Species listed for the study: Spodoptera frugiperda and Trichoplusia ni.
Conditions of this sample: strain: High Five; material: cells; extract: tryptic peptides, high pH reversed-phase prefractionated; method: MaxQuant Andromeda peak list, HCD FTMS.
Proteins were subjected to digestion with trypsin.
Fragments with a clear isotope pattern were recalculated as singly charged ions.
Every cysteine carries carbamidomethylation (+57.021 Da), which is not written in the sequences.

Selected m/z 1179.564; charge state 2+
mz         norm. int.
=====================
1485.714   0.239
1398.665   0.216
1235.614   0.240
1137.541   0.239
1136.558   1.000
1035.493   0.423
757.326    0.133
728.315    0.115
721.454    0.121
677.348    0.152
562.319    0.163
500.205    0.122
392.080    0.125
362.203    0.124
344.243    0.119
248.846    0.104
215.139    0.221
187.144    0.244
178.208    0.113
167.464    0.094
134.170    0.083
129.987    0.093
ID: TIIDTAEESYVTGSVDDSITNK
ID confidence: fairly high
Molecular formula: C99H160N24O42
Calculated mass: 2357.1122 Da
Share of listed intensity explained: 67%
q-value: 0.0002
Protein: Uncharacterized protein LOC113494126 isoform X1 (LOC113494126, A0A7E5VIJ3)
Location: 3495-3516
Peak labels: [(187.144, "a2+"), (215.139, "b2+"), (362.203, "y3+"), (562.319, "y5+"), (677.348, "y6+"), (1035.493, "y10+"), (1136.558, "y11+"), (1235.614, "y12+"), (1398.665, "y13+"), (1485.714, "y14+")]